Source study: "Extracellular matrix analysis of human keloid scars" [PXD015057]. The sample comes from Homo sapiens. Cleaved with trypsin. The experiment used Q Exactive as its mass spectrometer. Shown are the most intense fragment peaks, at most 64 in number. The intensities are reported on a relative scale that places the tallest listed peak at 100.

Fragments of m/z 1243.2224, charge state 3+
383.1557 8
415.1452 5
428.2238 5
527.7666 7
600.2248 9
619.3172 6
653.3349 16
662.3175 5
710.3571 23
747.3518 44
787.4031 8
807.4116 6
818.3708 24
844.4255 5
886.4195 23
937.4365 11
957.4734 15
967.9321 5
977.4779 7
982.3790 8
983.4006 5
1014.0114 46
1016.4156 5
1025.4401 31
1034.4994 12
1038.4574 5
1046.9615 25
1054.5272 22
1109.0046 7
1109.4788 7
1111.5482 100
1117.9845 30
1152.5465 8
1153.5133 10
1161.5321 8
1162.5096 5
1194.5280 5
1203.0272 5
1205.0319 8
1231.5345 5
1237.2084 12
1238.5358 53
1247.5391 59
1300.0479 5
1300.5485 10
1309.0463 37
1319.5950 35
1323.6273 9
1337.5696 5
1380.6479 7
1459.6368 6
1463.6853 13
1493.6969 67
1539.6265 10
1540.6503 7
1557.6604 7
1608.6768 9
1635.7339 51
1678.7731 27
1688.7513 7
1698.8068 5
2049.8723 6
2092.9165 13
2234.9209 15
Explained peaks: none
Call: none found
Measured neutral mass: 3726.645 Da